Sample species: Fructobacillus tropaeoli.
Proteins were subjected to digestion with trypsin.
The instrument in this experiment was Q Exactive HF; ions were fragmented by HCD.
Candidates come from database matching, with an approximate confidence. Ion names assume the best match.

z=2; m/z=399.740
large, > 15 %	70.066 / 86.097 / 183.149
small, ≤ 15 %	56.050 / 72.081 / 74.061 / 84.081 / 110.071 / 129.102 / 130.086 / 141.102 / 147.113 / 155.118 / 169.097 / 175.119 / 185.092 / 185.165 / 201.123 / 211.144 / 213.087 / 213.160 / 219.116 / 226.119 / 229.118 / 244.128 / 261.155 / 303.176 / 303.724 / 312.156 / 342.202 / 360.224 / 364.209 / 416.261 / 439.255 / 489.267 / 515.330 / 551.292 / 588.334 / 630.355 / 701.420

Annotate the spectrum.
147.113: y1 +K; 261.155: y2 +N; 360.224: y3 +V; 489.267: y4 +E; 588.334: y5 +V; 701.420: y6 +I; 211.144: b2 +PI; 439.255: b4 +VE; 129.102: y1-H2O; 130.086: y1-NH3; 244.128: y2-NH3; 183.149: a2; 185.165: internal-IV-CO; 201.123: internal-VE-CO; 213.160: internal-IV; 229.118: internal-VE; 342.202: internal-IVE; 70.066: immonium P; 72.081: immonium V; 84.081: immonium K-NH3; 86.097: immonium L/I

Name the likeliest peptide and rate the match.
PIVEVNK [0.99]